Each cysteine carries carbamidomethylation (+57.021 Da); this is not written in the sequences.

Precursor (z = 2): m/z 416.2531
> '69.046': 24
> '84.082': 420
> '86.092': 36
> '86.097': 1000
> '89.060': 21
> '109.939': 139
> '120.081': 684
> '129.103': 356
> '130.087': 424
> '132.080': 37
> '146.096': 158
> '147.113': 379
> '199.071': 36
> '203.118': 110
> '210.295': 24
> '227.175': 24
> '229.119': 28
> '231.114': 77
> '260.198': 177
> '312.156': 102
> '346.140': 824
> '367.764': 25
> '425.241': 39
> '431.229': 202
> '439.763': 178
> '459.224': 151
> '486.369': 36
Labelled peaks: 147.113 [y1] | 260.198 [y2] | 486.369 [y4] | 231.114 [b2] | 346.140 [b3] | 459.224 [b4] | 129.103 [y1-H2O] | 130.087 [y1-NH3] | 146.096 [a1] | 203.118 [a2] | 431.229 [a4] | 227.175 [int LI] | 229.119 [int DL] | 84.082 [imm(K-NH3)] | 86.097 [imm(L/I)] | 120.081 [imm(F)]
Shortlist:
1. (+26)-FGDLILK (fairly high)
Modified residues: an acetaldehyde adduct on the N-terminus | Error: +1.7 ppm | Explained intensity: 88% | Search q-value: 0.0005 | Precursor neutral mass: 830.492 Da

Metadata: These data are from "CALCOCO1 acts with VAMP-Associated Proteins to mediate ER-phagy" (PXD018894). The analysed material came from Homo sapiens. For digestion, trypsin was used. Spectra were acquired by HCD fragmentation; the instrument was Q Exactive.